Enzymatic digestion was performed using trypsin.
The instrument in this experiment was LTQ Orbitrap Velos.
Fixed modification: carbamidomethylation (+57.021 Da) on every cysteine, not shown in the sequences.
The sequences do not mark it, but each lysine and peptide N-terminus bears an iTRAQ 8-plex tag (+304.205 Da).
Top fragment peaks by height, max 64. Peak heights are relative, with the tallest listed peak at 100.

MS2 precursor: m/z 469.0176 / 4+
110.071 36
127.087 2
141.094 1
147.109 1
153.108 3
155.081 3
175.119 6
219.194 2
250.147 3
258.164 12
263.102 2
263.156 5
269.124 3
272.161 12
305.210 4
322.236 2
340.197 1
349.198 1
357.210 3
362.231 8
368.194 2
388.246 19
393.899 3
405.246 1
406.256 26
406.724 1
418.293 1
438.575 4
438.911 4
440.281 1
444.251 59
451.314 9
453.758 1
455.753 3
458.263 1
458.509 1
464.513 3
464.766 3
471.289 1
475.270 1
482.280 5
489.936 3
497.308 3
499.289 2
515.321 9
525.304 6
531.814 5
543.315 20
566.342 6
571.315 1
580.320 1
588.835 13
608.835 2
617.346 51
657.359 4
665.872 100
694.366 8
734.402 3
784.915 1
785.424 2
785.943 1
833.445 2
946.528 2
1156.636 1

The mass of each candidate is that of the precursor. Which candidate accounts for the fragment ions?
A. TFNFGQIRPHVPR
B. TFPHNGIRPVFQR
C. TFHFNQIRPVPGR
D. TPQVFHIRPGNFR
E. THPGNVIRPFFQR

The peptide is THPGNVIRPFFQR (E). Ion types: b and y; matched: 4 for A, 6 for B, 6 for C, 4 for D and 18 for E.

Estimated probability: 99%
Peak identities: imm. H 110.071, int(PG-CO) 127.087, int(PG) 155.081, y1+ 175.119, b2-H2O++ 263.156, int(PGN) 269.124, b2++ 272.161, intact tag 305.210, b4-H2O++ 340.197, b4++ 349.198, int(PGNV) 368.194, b8+++ 393.899, b1+ 406.256, y11+++ 444.251, b6++ 455.753, parent-H2O++++ 464.513, parent-NH3++++ 464.766, b10+++ 475.270, y7++ 482.280, y12+++ 489.936, a2+ 515.321, b2-H2O+ 525.304, y8++ 531.814, b2+ 543.315, y9-NH3++ 580.320, y9++ 588.835, y10-NH3++ 608.835, y10++ 617.346, y11-NH3++ 657.359, y11++ 665.872, y5+ 694.366, y12++ 734.402, b11++ 785.943, y6-NH3+ 833.445, y7-NH3+ 946.528